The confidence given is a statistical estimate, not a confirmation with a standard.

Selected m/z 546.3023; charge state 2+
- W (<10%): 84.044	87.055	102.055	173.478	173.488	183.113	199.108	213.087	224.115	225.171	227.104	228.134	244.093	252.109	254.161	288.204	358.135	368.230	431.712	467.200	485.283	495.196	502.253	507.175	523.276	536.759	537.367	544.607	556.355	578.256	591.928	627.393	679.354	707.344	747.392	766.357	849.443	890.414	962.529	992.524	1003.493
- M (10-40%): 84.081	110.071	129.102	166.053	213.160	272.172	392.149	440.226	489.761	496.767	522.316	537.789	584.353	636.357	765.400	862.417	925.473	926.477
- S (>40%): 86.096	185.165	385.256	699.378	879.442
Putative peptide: VLNENHPRL
Estimated probability: 0.99
Modified residues: none; Explained intensity: 61%; Backbone bonds with an ion: 7 of 8; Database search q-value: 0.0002; Source protein: V-type proton ATPase 116 kDa subunit a 2 (ATP6V0A2, Q9Y487); Taxon: Homo sapiens; Measured neutral mass: 1090.590 Da; Order not fixed by the main ion series: R8-L9
Assigned peaks: 288.204 (y2 +RL) | 385.256 (y3 +P) | 522.316 (y4 +H) | 636.357 (y5 +N) | 765.400 (y6 +E) | 879.442 (y7 +N) | 440.226 (y7 2+) | 992.524 (y8 +L) | 496.767 (y8 2+) | 213.160 (b2 +VL) | 707.344 (b6) | 368.230 (y3-NH3) | 747.392 (y6-H2O) | 862.417 (y7-NH3) | 431.712 (y7-NH3 2+) | 185.165 (a2) | 679.354 (a6) | 537.789 (p-NH3 2+) | 224.115 (internal NH-CO) | 228.134 (internal LN) | 244.093 (internal NE) | 252.109 (internal NH) | 254.161 (internal PR) | 358.135 (internal NEN) | 495.196 (internal NENH) | 84.044 (imm(E-H2O)) | 86.096 (imm(L/I)) | 87.055 (imm(N)) | 102.055 (imm(E)) | 110.071 (imm(H))
Likely interfering peptide: RLSQVDPEM[+15.9949] (2+), giving 166.053 (y1) | 392.149 (y3) | 485.283 (b4) | 507.175 (y4) | 584.353 (b5) | 699.378 (b6) | 925.473 (b8)

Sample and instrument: The sample originates from Homo sapiens. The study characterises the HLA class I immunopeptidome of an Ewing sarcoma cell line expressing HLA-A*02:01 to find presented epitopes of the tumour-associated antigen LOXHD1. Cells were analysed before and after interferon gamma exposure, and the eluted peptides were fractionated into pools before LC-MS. Sample details: run type: fraction series; strain: SK-N-MC expressing HLA-A*02:01; material: cells; health: Ewing sarcoma; treatment: interferon gamma; dose: 100 IU/mL; time: 24 h; extract: HLA class I peptides (bb7.2 immunoprecipitation); fraction: 4. A protease was not used on the sample before the peptides were measured. Setup: Orbitrap Fusion, HCD.